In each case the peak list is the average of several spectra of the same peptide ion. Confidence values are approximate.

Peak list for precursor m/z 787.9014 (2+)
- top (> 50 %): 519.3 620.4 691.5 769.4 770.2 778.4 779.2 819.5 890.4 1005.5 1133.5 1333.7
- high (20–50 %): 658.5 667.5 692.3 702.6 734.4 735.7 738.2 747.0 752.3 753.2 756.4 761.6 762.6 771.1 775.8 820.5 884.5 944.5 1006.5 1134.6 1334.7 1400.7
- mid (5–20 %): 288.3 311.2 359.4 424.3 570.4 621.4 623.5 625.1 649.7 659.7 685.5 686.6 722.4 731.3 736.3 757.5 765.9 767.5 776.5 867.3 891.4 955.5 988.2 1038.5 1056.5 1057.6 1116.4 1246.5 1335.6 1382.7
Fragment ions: 288.3 = y2; 311.2 = b3-H2O; 359.4 = y3; 424.3 = b4-H2O; 519.3 = y4; 570.4 = b5; 620.4 = y5; 621.4 = y5 isotope; 667.5 = y12(2+) or b6-H2O; 685.5 = b6; 691.5 = y6; 731.3 = y13(2+); 756.4 = b7; 757.5 = b7 isotope; 779.2 = precursor-H2O(2+); 819.5 = y7; 820.5 = y7 isotope; 884.5 = b8; 890.4 = y8; 891.4 = y8 isotope; 955.5 = b9; 1005.5 = y9; 1006.5 = y9 isotope; 1038.5 = b10-H2O; 1056.5 = b10; 1057.6 = b10 isotope; 1133.5 = y10; 1134.6 = y10 isotope; 1246.5 = y11; 1333.7 = y12; 1334.7 = y12 isotope; 1382.7 = b13-H2O; 1400.7 = b13
Possible peptides:
  LQSLQDAQATC(cam)ALR, probability 0.99
PTMs: carbamidomethylation on C11 | Molecular formula: C64H111N21O23S | Matched intensity: 59% | Backbone bonds with an ion: 13 of 13 | Protein: Ribosome quality control complex subunit 2 (mtr1, Q9USN8) | Location: 379-392 | Taxon: Schizosaccharomyces pombe

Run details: The sample was taken from Schizosaccharomyces pombe. Fragmentation | CID. Fragment m/z values are accurate only to about 0.5.